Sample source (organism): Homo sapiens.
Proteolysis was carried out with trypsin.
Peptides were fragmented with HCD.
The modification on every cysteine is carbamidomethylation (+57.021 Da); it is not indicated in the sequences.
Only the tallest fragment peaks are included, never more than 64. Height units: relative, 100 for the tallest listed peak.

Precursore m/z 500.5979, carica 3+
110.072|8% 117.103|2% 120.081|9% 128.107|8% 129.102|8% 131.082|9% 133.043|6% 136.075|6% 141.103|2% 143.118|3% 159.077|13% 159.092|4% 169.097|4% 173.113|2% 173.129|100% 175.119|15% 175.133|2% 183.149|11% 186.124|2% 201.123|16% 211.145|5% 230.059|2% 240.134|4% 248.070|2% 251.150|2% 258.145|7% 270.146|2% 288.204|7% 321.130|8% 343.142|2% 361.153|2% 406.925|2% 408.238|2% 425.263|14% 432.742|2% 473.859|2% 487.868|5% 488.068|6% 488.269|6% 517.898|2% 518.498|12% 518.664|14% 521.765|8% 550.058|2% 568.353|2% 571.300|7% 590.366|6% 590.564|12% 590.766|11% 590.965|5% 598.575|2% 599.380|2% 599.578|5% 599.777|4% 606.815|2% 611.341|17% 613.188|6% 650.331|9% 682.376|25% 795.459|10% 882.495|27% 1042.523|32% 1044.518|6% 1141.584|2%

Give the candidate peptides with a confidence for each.
TVSAVCSLAWHIR [confident, 99%]

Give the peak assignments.
imm. H at 110.072, internal SA-28 at 131.082, imm. C(cam) at 133.043, internal SA at 159.077, imm. W at 159.092, a2 at 173.129, y1 at 175.119, b2 at 201.123, internal CS-18 at 230.059, internal VSA-18 at 240.134, internal CS at 248.070, internal HI at 251.150, internal VSA at 258.145, b3-18 at 270.146, y2 at 288.204, internal CSL-18 at 343.142, internal CSL at 361.153, y3-17 at 408.238, y3 at 425.263, y7-18^2+ at 432.742, y8^2+ at 521.765, y9^2+ at 571.300, y10^2+ at 606.815, y4 at 611.341, y11^2+ at 650.331, y5 at 682.376, y6 at 795.459, y7 at 882.495, y8 at 1042.523, y9 at 1141.584